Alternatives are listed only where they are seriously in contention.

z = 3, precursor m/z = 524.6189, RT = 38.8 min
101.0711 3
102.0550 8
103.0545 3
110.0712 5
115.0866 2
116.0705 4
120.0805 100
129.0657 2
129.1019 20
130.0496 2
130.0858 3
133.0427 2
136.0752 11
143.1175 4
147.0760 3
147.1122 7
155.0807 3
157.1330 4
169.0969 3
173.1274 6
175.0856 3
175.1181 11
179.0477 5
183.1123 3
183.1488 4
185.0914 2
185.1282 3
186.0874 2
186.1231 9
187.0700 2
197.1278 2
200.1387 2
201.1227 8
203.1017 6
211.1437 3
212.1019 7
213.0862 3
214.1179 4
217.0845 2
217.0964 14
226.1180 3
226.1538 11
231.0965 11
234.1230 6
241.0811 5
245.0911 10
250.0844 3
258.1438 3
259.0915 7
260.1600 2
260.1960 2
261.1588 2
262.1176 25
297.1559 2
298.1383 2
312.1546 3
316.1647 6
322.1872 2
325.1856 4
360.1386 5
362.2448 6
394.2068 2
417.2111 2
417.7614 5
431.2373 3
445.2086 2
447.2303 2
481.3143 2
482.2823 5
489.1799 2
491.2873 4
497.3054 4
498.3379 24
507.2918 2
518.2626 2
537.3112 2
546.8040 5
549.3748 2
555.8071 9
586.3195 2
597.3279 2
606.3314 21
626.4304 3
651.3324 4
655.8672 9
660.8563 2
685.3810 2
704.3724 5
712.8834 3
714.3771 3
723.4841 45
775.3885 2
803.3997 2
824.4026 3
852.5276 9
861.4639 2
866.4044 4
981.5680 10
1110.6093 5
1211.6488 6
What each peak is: 175.1181 -> y1+ +R, 498.3379 -> y4+ +PLI, 626.4304 -> y5+ +K, 723.4841 -> y6+ +P, 362.2448 -> y6++, 852.5276 -> y7+ +E, 981.5680 -> y8+ +E, 491.2873 -> y8++, 1110.6093 -> y9+ +E, 555.8071 -> y9++, 1211.6488 -> y10+ +T, 606.3314 -> y10++, 655.8672 -> y11++ +V, 712.8834 -> y12++ +N, 262.1176 -> b2+ +FN, 481.3143 -> y4-NH3+, 417.7614 -> y7-H2O++, 482.2823 -> y8-H2O++, 546.8040 -> y9-H2O++, 597.3279 -> y10-H2O++, 704.3724 -> y12-NH3++, 245.0911 -> b2-NH3+, 445.2086 -> b4-NH3+, 234.1230 -> a2+, 173.1274 -> VT-CO internal, 183.1123 -> VT-H2O internal, 183.1488 -> PL-CO internal, 186.1231 -> NV-CO internal, 201.1227 -> VT internal, 203.1017 -> TE-CO internal, 211.1437 -> PL internal, 213.0862 -> TE-H2O internal, 214.1179 -> NV internal, 226.1538 -> PK internal, 231.0965 -> TE internal, 241.0811 -> EE-H2O internal, 259.0915 -> EE internal, 360.1386 -> TEE internal, 489.1799 -> TEEE internal, 549.3748 -> PKPLI internal, 102.0550 -> immonium E, 120.0805 -> immonium F
Candidate: FNVTEEEPKPLIR (very high)
PTMs: none
Chemical formula: C71H114N18O22
Monoisotopic mass: 1570.8355 Da
Bond coverage: 10 of 12
From protein: Uncharacterized protein LOC116306924 isoform X3 (LOC116306924, A0A6P8J0F4)
Neutral mass: 1570.835 Da

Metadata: The specimen is from Actinia fragacea. Conditions of this sample: extract: SDT buffer protein extract, trypsin digest. Enzyme: trypsin. Instrument for these spectra: Q Exactive HF.